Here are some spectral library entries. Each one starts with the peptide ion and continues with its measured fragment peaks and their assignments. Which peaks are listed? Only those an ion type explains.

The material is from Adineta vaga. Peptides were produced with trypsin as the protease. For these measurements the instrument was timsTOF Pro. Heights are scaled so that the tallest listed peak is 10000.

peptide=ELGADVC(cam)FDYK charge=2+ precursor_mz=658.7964
215.140, 1229 = a2
225.124, 585 = b2-18
244.092, 589 = int(GAD)
282.142, 657 = b3-18
310.178, 861 = y2
423.135, 1198 = int(C(cam)FD)
425.205, 1479 = y3
468.212, 2258 = b5-18
567.279, 1186 = b6-18
572.270, 1433 = y4
714.293, 604 = y5-18
732.301, 8677 = y5
831.370, 3691 = y6
946.394, 7041 = y7
1074.455, 10000 = y9
1187.536, 618 = y10
Est. probability: 0.99

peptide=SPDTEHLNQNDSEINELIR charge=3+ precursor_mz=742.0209
401.287, 715 = y3
472.181, 472 = int(NQND)
530.331, 598 = y4
568.753, 1187 = b10^2
644.373, 6719 = y5
661.263, 353 = b12-17^2
667.268, 399 = b6
669.783, 997 = b12^2
725.293, 347 = b13-18^2
757.460, 5391 = y6
780.356, 1267 = b7
886.500, 1340 = y7
894.397, 927 = b8
912.386, 686 = b16^2
973.532, 2065 = y8
1022.457, 2273 = b9
1088.560, 540 = y9
1202.596, 464 = y10
1251.521, 3564 = b11
1450.582, 1763 = b13-17
1467.604, 3372 = b13
1694.838, 771 = y14
1924.943, 846 = y16
2039.957, 2029 = y17
2049.926, 569 = b18
2137.021, 1334 = y18
2224.060, 10000 = precursor
Est. probability: 0.99

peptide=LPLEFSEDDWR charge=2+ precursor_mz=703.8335
211.145, 396 = b2
340.185, 638 = int(PLE)
361.199, 3496 = y2
453.269, 1047 = b4
574.287, 334 = int(PLEFS)
591.256, 409 = y4
600.337, 511 = b5
638.289, 809 = y10-18^2
687.363, 249 = b6
694.828, 510 = precursor-18^2
720.297, 529 = y5
807.325, 2568 = y6
954.395, 3025 = y7
1046.466, 643 = b9
1083.438, 3923 = y8
1196.527, 2742 = y9
1293.575, 8654 = y10
1406.660, 10000 = precursor
Est. probability: 0.99

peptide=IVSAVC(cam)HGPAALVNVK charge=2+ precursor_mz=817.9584
360.224, 255 = y3
371.232, 162 = b4
459.294, 285 = y4
470.297, 103 = b5
532.274, 126 = b11^2
572.378, 184 = y5
638.348, 149 = b13^2
643.419, 101 = y6
739.393, 141 = a7
761.410, 107 = y15^2
767.388, 456 = b7
811.502, 293 = y8
824.406, 247 = b8
868.526, 719 = y9
992.500, 118 = b10
1005.585, 254 = y10
1063.534, 412 = b11
1165.615, 800 = y11
1176.620, 531 = b12
1264.686, 153 = y12
1275.688, 545 = b13
1335.721, 284 = y13
1389.725, 258 = b14
1422.757, 916 = y14
1488.796, 231 = b15
1634.905, 10000 = precursor
Est. probability: 0.99